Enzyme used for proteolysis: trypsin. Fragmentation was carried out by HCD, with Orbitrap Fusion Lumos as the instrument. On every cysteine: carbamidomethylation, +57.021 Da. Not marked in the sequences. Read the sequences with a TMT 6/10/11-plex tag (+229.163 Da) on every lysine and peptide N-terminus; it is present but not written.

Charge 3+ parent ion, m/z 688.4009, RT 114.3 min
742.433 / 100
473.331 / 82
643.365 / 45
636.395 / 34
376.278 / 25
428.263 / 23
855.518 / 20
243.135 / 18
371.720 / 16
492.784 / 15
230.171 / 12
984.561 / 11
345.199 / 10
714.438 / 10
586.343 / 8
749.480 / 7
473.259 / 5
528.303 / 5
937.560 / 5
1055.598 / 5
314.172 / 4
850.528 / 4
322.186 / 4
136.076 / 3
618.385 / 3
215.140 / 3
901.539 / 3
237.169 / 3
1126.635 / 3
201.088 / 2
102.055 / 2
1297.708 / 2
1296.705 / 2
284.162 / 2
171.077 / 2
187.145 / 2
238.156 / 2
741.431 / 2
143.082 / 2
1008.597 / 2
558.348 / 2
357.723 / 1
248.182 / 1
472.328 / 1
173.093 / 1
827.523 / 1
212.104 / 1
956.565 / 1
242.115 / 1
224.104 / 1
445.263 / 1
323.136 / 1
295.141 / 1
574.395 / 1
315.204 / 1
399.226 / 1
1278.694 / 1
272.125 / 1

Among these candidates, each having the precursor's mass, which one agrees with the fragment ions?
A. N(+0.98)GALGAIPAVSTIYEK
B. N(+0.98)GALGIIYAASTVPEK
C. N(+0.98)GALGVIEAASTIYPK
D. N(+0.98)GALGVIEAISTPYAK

C fits best.

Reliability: firm, 99%
Peak labels:
Imm-E: 102.06
Imm-Y: 136.08
internal AA: 143.08
internal EA-CO: 173.09
internal TI-CO: 187.15
internal EA: 201.09
internal TI: 215.14
whole tag: 230.17
y2^2: 237.17
internal IE: 243.14
internal EAA: 272.13
internal IEA: 314.17
b1: 345.20
y1: 376.28
internal GVIE: 399.23
a3: 445.26
b3: 473.26
y2: 473.33
a4: 558.35
b4: 586.34
y3-H2O: 618.39
y3: 636.40
b5: 643.37
a6: 714.44
b6: 742.43
y4: 749.48
a7: 827.52
y5: 850.53
b7: 855.52
y6: 937.56
a8: 956.57
b8: 984.56
y7: 1008.60
b9: 1055.60
b10: 1126.64
b12-H2O: 1296.71
b12-H2O M+1: 1297.71